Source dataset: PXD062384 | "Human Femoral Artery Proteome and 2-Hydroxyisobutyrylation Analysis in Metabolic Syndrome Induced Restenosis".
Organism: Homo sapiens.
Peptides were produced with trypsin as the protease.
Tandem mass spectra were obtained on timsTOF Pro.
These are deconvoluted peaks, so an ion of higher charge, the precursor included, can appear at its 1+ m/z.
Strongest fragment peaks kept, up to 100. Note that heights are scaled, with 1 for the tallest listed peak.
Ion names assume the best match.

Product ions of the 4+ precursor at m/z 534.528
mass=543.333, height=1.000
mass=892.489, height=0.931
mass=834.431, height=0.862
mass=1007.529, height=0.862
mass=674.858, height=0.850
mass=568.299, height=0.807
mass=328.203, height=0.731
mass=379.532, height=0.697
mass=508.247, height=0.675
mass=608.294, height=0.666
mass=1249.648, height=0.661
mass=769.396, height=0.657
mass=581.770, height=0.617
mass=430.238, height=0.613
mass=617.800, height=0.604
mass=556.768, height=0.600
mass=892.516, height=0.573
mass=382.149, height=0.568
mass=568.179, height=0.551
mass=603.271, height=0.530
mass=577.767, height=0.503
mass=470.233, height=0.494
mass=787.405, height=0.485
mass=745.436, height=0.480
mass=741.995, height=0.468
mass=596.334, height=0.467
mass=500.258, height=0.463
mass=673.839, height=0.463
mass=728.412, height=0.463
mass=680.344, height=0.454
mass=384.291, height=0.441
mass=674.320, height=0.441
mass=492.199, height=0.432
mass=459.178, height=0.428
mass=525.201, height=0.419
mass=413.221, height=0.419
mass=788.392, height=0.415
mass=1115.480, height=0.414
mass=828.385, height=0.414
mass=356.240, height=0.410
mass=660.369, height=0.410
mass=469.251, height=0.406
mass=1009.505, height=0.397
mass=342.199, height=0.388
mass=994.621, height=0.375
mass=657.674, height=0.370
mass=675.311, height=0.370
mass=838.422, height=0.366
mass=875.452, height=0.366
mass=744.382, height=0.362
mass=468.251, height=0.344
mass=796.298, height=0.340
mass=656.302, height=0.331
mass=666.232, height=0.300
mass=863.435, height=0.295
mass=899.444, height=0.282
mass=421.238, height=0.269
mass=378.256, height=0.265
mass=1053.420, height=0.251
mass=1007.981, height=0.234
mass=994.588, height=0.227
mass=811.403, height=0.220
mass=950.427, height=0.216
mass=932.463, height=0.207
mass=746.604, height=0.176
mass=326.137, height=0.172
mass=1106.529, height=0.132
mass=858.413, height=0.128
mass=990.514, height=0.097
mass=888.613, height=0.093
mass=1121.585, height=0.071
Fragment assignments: 413.22 (b4-NH3), 543.33 (b5), 568.30 (y9++), 674.86 (y11++), 728.41 (y6-NH3), 745.44 (y6), 769.40 (b7-H2O), 787.41 (b7), 892.49 (y7), 990.51 (y8-NH3), 1007.53 (y8), 1249.65 (y10)
Interpretation: MKGLIDEVNQDFTNRINK
Estimated probability: 90%
Other possibilities: n/a
PTMs: none
Formula: C91H151N27O30S
Monoisotopic mass: 2134.0841 Da
Intensity explained: 24%
Bond coverage: 7 of 17
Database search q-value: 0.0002
Source protein: Fibrinogen alpha chain (FGA, P02671)
Protein's organism: Homo sapiens
Precursor neutral mass: 2134.083 Da